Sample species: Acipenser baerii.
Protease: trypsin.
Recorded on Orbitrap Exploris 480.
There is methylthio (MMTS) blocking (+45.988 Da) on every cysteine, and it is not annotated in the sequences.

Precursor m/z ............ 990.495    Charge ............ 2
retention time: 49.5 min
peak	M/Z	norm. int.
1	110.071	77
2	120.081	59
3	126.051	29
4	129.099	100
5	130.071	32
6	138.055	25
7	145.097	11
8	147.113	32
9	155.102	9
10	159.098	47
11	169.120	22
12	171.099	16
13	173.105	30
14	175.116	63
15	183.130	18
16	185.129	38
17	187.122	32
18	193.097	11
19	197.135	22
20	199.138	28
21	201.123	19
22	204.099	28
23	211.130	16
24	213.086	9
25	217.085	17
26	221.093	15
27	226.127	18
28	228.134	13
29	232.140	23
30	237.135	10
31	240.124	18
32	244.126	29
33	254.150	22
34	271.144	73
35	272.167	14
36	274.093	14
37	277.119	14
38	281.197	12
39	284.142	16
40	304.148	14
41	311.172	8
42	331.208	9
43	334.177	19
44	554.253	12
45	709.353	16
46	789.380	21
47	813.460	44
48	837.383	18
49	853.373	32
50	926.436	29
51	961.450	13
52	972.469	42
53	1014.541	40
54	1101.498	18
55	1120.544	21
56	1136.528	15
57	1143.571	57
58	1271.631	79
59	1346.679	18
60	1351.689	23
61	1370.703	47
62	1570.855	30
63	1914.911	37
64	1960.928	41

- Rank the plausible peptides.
  GYIFEVQENSPANTVVGR
Assignment confidence: near certain

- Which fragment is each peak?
    175.116 y1 +R
  232.140 y2 +G
  331.208 y3 +V
  813.460 y8
  1014.541 y10 +NS
  1143.571 y11 +E
  1271.631 y12 +Q
  1370.703 y13 +V
  221.093 b2 +GY
  334.177 b3 +I
  709.353 b6 +FEV
  193.097 a2
  120.081 F immonium

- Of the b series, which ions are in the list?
  b2, b3 and b6.

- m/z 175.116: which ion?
  m/z 175.116 = y1; the last residue (R), charge 1+.